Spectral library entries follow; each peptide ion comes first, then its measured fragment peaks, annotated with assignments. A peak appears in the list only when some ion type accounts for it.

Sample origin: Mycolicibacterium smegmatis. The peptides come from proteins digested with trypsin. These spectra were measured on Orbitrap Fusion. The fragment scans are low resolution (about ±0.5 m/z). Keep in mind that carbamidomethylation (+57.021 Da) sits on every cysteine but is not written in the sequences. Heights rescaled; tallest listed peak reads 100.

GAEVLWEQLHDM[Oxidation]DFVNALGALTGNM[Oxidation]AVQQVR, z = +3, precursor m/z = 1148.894
129.1 35 b2
159.1 25 W immonium
175.2 58 y1
258.1 83 b3
274.3 35 y2
357.2 73 b4
402.2 68 y3
442.3 25 a5
470.2 50 b5
530.3 74 y4
629.4 41 y5
656.3 37 b6
700.4 48 y6
893.9 36 b15 2+
986.6 100 b17 2+
1018.5 85 y9
1019.5 67 y9 isotope
1119.5 77 y10
1120.6 49 y10 isotope
1360.8 44 y13
Confidence in the match: very strong, 99%

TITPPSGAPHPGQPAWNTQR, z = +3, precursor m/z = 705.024
175.2 32 y1
187.2 100 a2
215.2 37 b2
567.9 28 y16 3+
578.0 28 y10 2+
695.1 17 y12 2+
696.6 31 b15-H2O 2+
802.6 21 y15 2+
851.3 93 y16 2+
872.4 49 y7
873.4 30 y7 isotope
899.8 78 y17 2+
1057.6 14 y9
1154.6 40 y10
1155.6 25 y10 isotope
Confidence in the match: very strong, 99%